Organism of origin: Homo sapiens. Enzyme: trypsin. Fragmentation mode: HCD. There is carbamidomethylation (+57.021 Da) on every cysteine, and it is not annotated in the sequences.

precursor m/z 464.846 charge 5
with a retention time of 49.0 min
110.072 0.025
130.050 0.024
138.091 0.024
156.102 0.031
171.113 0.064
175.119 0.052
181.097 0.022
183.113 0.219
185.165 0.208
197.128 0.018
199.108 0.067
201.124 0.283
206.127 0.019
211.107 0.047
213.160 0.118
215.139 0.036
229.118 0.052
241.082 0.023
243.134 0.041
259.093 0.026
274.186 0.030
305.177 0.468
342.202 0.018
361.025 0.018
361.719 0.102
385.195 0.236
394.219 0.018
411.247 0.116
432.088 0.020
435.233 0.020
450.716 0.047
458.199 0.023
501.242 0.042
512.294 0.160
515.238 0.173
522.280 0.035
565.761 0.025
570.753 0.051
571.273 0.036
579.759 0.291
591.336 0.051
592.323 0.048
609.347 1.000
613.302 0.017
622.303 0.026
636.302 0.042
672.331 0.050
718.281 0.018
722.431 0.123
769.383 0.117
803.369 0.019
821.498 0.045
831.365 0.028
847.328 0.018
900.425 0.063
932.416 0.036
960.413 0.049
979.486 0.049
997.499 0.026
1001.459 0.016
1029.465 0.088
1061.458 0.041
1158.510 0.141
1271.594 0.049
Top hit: EVPTLDRADMEELVIPTHVR (confidence 90%)
Modified residues: none; Chemical formula: C100H166N28O33S; Calculated mass: 2319.1893 Da; Cleavages seen: 9 of 19; Source protein: Left-right determination factor 1 (LEFTY1, O75610); Location: 39-58; Protein's organism: Homo sapiens; Neutral mass: 2319.194 Da; Residues whose order the peaks leave open: E1-V2, P3-D9, M10-L13
Labelled peaks: 175.119 y1 | 274.186 y2 | 411.247 y3 | 206.127 y3^2+ | 512.294 y4 | 609.347 y5 | 305.177 y5^2+ | 722.431 y6 | 361.719 y6^2+ | 821.498 y7 | 229.118 b2 | 997.499 b9 | 394.219 y3-NH3 | 591.336 y5-H2O | 592.323 y5-NH3 | 211.107 b2-H2O | 979.486 b9-H2O | 201.124 a2 | 171.113 int. PT-CO | 181.097 int. PT-H2O | 185.165 int. LV-CO | 197.128 int. VP | 199.108 int. PT | 213.160 int. LV | 215.139 int. TL | 241.082 int. EE-H2O | 243.134 int. EL | 259.093 int. EE | 342.202 int. ELV | 435.233 int. PTHV | 458.199 int. DRAD | 110.072 Imm-H